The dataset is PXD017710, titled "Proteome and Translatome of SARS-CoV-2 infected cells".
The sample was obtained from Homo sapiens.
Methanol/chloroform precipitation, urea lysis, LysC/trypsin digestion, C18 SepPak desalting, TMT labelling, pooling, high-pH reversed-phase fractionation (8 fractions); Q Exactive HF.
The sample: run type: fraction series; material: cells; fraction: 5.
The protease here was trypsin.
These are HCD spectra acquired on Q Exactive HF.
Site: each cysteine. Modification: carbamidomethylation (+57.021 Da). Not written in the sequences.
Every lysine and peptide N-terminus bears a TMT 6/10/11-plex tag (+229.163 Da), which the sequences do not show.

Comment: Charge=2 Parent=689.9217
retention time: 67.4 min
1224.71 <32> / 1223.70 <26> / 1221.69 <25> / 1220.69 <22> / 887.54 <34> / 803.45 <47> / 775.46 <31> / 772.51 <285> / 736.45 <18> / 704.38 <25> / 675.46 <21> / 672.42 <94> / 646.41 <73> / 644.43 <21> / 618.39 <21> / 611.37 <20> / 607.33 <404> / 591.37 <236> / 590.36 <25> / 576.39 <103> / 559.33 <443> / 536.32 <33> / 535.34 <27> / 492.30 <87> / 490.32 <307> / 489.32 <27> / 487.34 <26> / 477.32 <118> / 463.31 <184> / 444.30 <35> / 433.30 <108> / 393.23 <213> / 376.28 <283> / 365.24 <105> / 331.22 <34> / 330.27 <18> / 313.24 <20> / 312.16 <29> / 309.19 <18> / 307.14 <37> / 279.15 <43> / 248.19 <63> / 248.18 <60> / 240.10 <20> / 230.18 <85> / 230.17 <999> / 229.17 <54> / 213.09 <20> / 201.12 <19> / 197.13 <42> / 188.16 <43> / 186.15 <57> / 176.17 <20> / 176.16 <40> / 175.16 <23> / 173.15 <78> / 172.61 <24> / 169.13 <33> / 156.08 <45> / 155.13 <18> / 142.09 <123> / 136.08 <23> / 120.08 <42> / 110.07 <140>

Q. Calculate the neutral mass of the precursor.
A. With 1.00728 as the proton mass, (m/z − 1.00728) × 2 = 1377.829 Da.

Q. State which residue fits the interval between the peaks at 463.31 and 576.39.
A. The spacing comes out at 113.08. That corresponds to leucine or isoleucine (L/I), residue mass 113.08.

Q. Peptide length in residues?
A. 8 residues long.

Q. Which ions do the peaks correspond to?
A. 376.28 y1 +K, 463.31 y2 +S, 576.39 y3 +I, 675.46 y4 +V, 772.51 y5 +P, 887.54 y6 +D, 393.23 b1 +Y, 492.30 b2 +V, 607.33 b3 +D, 704.38 b4 +P, 803.45 b5 +V, 365.24 a1, 775.46 a5, 312.16 internal VDP, 136.08 immonium Y, 230.17 intact tag

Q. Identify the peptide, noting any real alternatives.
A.
- YVDPVISK (confidence 99%)

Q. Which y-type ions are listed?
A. y1, y2, y3, y4, y5 and y6.

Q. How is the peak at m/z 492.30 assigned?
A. That's b2 at m/z 492.30, in other words the first 2 residues (YV), charge 1+.

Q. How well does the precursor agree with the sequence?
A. The calculated m/z equals 689.9210; accordingly, the error equals +1.1 ppm.